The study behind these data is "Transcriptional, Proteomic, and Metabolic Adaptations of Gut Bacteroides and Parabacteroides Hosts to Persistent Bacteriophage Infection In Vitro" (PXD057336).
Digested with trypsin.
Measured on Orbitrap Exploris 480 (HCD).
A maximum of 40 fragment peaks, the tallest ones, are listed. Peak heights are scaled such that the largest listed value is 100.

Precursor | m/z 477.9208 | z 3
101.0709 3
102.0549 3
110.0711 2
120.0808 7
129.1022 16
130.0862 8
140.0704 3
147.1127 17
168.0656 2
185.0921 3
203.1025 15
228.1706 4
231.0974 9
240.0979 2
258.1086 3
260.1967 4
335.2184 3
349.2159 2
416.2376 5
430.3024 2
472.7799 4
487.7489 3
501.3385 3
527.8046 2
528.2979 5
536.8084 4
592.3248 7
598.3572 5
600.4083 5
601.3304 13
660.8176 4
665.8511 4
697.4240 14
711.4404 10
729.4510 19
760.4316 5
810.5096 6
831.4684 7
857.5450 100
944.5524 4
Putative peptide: TEEQLAGIRESAK, confident, 99%
Elemental formula: C59H102N18O23; Calculated mass: 1430.7365 Da; Cleavages seen: 7 of 12; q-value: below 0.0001; Organism: Bacteroides intestinalis; Measured neutral mass: 1430.741 Da
Fragment ions:
y1	147.11
y1-H2O	129.10
a2	203.10
y11^2+	601.33
b2	231.10
y1-NH3	130.09
y11-H2O^2+	592.32
y8	831.47
y8^2+	416.24
y10-NH3^2+	528.30
y7	760.43
y9	944.55
y9^2+	472.78
y12^2+	665.85
y10^2+	536.81
imm. E	102.05
imm. Q	101.07
y10-H2O^2+	527.80